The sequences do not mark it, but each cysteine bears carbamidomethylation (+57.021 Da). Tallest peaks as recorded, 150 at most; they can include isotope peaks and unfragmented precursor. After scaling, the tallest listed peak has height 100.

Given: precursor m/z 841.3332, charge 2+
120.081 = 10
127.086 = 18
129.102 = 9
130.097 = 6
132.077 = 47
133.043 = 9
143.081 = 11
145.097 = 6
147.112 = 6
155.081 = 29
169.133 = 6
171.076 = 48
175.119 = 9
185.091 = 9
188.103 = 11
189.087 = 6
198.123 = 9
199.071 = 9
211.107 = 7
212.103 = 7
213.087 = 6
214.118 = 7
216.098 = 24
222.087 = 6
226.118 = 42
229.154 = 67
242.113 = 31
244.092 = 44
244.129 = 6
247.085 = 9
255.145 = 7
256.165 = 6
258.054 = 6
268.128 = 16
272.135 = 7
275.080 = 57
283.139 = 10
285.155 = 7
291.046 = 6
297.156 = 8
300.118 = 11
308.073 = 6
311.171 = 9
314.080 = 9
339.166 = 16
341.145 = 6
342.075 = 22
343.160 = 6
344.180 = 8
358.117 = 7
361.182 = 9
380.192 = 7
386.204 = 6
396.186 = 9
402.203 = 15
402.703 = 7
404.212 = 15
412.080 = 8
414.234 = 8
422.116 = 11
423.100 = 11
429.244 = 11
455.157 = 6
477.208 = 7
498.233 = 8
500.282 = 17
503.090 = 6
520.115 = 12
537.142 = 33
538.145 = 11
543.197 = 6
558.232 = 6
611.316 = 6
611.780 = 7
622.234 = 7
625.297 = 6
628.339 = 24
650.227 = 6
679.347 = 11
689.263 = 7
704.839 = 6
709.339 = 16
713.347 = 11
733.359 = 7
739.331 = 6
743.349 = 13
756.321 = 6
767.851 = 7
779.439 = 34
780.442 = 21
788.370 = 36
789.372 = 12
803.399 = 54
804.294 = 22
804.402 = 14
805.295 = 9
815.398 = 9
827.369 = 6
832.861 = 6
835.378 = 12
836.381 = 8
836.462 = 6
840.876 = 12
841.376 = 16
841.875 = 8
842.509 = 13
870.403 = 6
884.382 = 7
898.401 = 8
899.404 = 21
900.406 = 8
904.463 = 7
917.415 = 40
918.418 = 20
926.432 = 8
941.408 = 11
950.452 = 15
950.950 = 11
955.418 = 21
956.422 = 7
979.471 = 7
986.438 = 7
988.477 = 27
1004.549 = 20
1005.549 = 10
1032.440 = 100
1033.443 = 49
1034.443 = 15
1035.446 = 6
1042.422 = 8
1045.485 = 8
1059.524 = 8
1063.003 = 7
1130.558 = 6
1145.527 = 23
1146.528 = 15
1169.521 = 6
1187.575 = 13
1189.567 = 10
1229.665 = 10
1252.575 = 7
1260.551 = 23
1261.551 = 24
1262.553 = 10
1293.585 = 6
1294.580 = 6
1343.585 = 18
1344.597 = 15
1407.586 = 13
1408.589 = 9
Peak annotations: imm(C(cam)) (133.043) | y2+ (229.154) | a2+ (247.085) | b2-NH3+ (258.054) | b2+ (275.080) | y3+ (344.180) | b3-CH4SO+ (358.117) | b3+ (422.116) | CM[Oxidation]D internal (423.100) | y4+ (500.282) | b4-NH3+ (520.115) | b4+ (537.142) | b4+ 13C (538.145) | y5-NH3+ (611.316) | a5+ (622.234) | y5+ (628.339) | b5+ (650.227) | y6+ (788.370) | y6+ 13C (789.372) | y7-H2O+ (899.404) | y7-H2O+ 13C (900.406) | y7+ (917.415) | y7+ 13C (918.418) | y8+ (1032.440) | y8+ 13C (1033.443) | y8+ 13C2 (1034.443) | y8+ 13C3 (1035.446) | y9+ (1145.527) | y9+ 13C (1146.528) | y10+ (1260.551) | y10+ 13C (1261.551) | y10+ 13C2 (1262.553) | y11-CH4SO+ (1343.585) | y11-CH4SO+ 13C (1344.597) | y11+ (1407.586) | y11+ 13C (1408.589)
Candidates:
1) NCM[Oxidation]DIDECQRDPL | secure, 99%
PTMs: oxidation on M3; Chemical formula: C64H104N20O27S3; Calculated monoisotopic mass: 1680.6542 Da; Error: -1.4 ppm; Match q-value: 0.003; Protein: Fibrillin-1 (FBN1, P35555); Protein positions: 1110-1122; Measured neutral mass: 1680.652 Da; Specificity: one end was not made by the enzyme; Order taken from the database: N1-C2, P12-L13

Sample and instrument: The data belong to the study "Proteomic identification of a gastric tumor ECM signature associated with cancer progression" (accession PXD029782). The analysed material came from Homo sapiens. The proteins were cleaved with trypsin. The mass spectrometer used was Q Exactive, with HCD as the fragmentation method.